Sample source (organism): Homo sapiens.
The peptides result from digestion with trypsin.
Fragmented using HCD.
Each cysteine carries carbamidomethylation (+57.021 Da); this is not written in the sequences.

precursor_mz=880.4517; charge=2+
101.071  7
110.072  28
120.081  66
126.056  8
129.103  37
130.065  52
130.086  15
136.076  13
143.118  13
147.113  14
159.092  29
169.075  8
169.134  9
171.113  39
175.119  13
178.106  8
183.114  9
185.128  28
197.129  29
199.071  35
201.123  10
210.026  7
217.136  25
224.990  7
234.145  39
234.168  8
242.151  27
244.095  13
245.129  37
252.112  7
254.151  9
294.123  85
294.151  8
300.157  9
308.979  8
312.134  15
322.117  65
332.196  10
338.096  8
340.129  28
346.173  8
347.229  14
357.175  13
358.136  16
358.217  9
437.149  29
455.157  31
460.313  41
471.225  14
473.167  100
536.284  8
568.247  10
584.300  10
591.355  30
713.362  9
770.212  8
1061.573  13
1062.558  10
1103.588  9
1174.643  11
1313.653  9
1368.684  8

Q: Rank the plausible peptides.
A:
#1 [Acetyl]-EWDLLNENIMLLSK, 0.99

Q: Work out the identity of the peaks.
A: y1 = 147.113, y2 = 234.145, y3 = 347.229, y4 = 460.313, y5 = 591.355, y9 = 1061.573, y10 = 1174.643, b2 = 358.136, b3 = 473.167, y1-H2O = 129.103, y1-NH3 = 130.086, b2-H2O = 340.129, b3-H2O = 455.157, b4-H2O = 568.247, int LNE = 357.175, int IML = 358.217, W immonium = 159.092